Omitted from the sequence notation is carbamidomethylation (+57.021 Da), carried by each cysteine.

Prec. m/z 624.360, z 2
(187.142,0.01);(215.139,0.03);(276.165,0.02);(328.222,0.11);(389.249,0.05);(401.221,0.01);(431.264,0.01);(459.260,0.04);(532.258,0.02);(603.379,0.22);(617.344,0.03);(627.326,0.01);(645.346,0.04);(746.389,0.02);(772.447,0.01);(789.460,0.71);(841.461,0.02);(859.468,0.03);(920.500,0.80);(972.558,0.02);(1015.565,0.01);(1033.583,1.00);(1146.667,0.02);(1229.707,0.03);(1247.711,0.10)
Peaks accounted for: 187.142 [a2] | 215.139 [b2] | 276.165 [y2] | 328.222 [b3] | 389.249 [y3] | 459.260 [b4] | 532.258 [internal-MWK[+86.0368]] | 603.379 [y4] | 617.344 [a5] | 627.326 [b5-H2O] | 645.346 [b5] | 789.460 [y5] | 841.461 [b6-H2O] | 859.468 [b6] | 920.500 [y6] | 972.558 [b7] | 1015.565 [y7-H2O] | 1033.583 [y7] | 1146.667 [y8] | 1247.711 [p]
First choice: TIIMWK[+86.0368]LTR (good)
Modified residues: hydroxyisobutyrylation on K6
Calculated monoisotopic mass: 1246.7108 Da
Intensity explained: 98%
Backbone bonds with an ion: 7 of 8
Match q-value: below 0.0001
Residues whose order the peaks leave open: T8-R9

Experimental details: The sample analysed here came from Mus musculus. Conditions of this sample: material: kidney. Digestion of the proteins employed trypsin. Instrument: timsTOF Pro. Multiply charged fragments may be listed at their singly charged m/z, since the data were charge-deconvoluted.